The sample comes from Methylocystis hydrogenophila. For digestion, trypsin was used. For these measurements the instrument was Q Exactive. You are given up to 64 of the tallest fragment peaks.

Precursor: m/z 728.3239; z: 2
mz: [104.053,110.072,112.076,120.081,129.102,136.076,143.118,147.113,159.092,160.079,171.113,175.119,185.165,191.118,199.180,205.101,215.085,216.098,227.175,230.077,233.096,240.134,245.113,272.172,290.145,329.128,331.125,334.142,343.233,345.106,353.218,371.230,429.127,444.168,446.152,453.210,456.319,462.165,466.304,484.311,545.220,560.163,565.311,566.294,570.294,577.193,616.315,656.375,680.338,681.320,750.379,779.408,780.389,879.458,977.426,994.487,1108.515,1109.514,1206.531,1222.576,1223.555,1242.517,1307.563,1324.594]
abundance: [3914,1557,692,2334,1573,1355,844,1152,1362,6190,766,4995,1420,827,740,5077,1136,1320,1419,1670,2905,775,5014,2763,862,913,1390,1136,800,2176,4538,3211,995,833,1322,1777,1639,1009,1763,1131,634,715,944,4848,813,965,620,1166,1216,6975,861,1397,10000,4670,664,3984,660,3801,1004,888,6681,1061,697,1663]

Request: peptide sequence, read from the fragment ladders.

Precursor: m/z 728.3239; charge: 2+; neutral mass: 1454.633 Da.

y series from the C-terminal end, starting value H2O + H+ (19.018):
y1 175.119: +156.101 = R
y2 290.145: +115.026 = possibly D
y3 453.210: +163.065 = Y
y4 566.294: +113.084 = L/I
y5 681.320: +115.026 = D
y6 780.389: +99.069 = V
y7 879.458: +99.069 = V
y8 994.487: +115.029 = D
y9 1109.514: +115.027 = D
y10 1223.555: +114.041 = N
y11 1324.594: +101.039 = T
From the last y ion to the intact peptide (MH+): 131.05 = M

From a start of one proton (1.007), the b ions read from the N-terminal end:
b2 233.096: +232.089 = a gap that fits M + T (order open)
b4 462.165: +229.069 = a gap that fits D + N (order open)
b5 577.193: +115.028 = D

Combined: MTNDDVVDLY<115.026>R. These steps give only the mass of each gap. L is written for L/I.

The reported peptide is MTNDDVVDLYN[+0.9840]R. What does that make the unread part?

The gap of 115.026 is N[+0.9840], calculated 115.027.
Total: 1454.635 Da calculated, 1454.633 Da from the precursor.

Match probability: 0.99
Explained peaks:
m/z 175.12: y_1 +R
m/z 290.15: y_2 +N[+0.9840]
m/z 453.21: y_3 +Y
m/z 566.29: y_4 +L
m/z 681.32: y_5 +D
m/z 780.39: y_6 +V
m/z 879.46: y_7 +V
m/z 994.49: y_8 +D
m/z 1109.51: y_9 +D
m/z 1223.56: y_10 +N
m/z 1324.59: y_11 +T
m/z 233.10: b_2 +MT
m/z 462.17: b_4 +ND
m/z 577.19: b_5 +D
m/z 1206.53: y_10-NH3
m/z 215.09: b_2-H2O
m/z 329.13: b_3-H2O
m/z 560.16: b_5-NH3
m/z 205.10: a_2
m/z 216.10: internal TN
m/z 230.08: internal ND
m/z 331.13: internal TND
m/z 345.11: internal NDD
m/z 446.15: internal TNDD
m/z 104.05: immonium M
m/z 136.08: immonium Y